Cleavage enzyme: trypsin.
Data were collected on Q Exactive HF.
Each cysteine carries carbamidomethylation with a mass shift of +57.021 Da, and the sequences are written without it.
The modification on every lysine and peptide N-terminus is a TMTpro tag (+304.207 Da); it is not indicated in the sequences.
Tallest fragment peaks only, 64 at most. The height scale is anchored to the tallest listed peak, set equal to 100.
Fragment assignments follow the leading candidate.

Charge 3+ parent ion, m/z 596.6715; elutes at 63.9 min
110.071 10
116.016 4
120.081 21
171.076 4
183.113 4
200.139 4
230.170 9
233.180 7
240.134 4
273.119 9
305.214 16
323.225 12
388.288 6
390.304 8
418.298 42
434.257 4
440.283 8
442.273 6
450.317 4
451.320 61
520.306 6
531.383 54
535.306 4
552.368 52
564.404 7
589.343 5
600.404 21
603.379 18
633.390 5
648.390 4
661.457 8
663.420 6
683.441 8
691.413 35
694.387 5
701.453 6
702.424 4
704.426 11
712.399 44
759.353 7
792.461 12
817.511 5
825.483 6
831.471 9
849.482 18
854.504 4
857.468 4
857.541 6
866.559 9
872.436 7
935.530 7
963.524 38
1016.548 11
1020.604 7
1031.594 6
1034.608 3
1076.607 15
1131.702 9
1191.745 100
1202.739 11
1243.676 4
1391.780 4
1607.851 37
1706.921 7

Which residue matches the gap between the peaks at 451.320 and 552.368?
Peak-to-peak difference 101.048; matches threonine (T), residue mass 101.048.

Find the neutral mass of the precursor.
It comes to 1786.993 Da, via (m/z − 1.00728) × 3.

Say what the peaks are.
273.12 = internal TGN | 305.21 = whole tag | 390.30 = a1 | 418.30 = b1 | 451.32 = y1 | 531.38 = b2 | 552.37 = y2 | 663.42 = a3 | 691.41 = b3 | 694.39 = y3-H2O | 712.40 = y3 | 792.46 = b4 | 825.48 = y4 | 831.47 = b5-H2O | 849.48 = b5 | 935.53 = a6 | 963.52 = b6 | 1076.61 = b7

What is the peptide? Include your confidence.
ILCTGNLCTK - 0.99